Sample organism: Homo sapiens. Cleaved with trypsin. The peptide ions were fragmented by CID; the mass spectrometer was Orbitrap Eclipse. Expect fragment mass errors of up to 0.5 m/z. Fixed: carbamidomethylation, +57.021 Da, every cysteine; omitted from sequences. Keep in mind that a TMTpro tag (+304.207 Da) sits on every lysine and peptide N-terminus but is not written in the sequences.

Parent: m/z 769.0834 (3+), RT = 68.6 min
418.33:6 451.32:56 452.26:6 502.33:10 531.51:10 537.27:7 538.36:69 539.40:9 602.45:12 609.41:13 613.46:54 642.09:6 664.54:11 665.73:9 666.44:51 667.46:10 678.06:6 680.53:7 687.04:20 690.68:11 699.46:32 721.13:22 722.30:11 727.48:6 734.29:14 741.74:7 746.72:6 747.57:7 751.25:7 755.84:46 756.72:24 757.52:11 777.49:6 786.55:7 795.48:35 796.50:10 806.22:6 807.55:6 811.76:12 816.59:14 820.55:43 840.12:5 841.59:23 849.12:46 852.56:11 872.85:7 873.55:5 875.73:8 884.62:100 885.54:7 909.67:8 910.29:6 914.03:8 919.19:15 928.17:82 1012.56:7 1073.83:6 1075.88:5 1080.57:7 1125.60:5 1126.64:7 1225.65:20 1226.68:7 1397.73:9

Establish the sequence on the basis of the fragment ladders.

The neutral mass calculated from the precursor m/z 769.0834 and charge 3+ is 2304.228 Da.

Series: y; read from: C-terminus; start: water plus a proton (19.018):
y1 451.32: +432.30 = K(+304.21)
y2 538.36: +87.04 = S
y3 609.41: +71.05 = A
y4 666.44: +57.03 = G
y5 795.48: +129.04 = E
y 1080.57: +285.09 = a gap that could be E + R, or V + W
What remains between the final y ion and the whole peptide (MH+)? 1224.67 = an unread stretch

b-ion ladder, read starting at the N-terminus, from a single proton (1.007):
b1 418.33: +417.32 = L/I with the terminal +304.21
b2 531.51: +113.18 = L/I
b3 602.45: +70.94 = A
b 1012.56: +410.11 = an unread stretch
b 1126.64: +114.08 = N
b 1225.65: +99.01 = V
b 1397.73: +172.08 = a gap that could be A + T, or D + G

Joining the ladders at b 1397.73 and y 795.48: 113.03 = L/I

These steps get as far as LLA(410.11 Da)NV(172.08 Da)LEGASK, leaving the gaps open. Read L as L or I.

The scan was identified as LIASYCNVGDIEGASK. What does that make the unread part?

SYC[+57.0215] accounts for the 410.11 gap (calc. 410.126).
GD accounts for the 172.08 gap (calc. 172.048).
Whole peptide: calculated 2304.228 Da, measured 2304.228.

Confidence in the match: very high, 99%
Fragment matches: 418.33 (b1), 451.32 (y1), 452.26 (y1+i), 531.51 (b2), 538.36 (y2), 539.40 (y2+i), 602.45 (b3), 609.41 (y3), 613.46 (b8²⁺), 642.09 (b9²⁺), 666.44 (y4), 667.46 (y4+i), 699.46 (b10²⁺), 727.48 (y11²⁺), 755.84 (b11²⁺), 777.49 (y5-H2O), 795.48 (y5), 796.50 (y5+i), 820.55 (b12²⁺), 840.12 (b13-H2O²⁺), 849.12 (b13²⁺), 852.56 (b5 or y13²⁺), 884.62 (b14²⁺), 919.19 (b15-H2O²⁺), 928.17 (b15²⁺), 1012.56 (b6), 1080.57 (y8), 1126.64 (b7), 1225.65 (b8), 1226.68 (b8+i), 1397.73 (b10)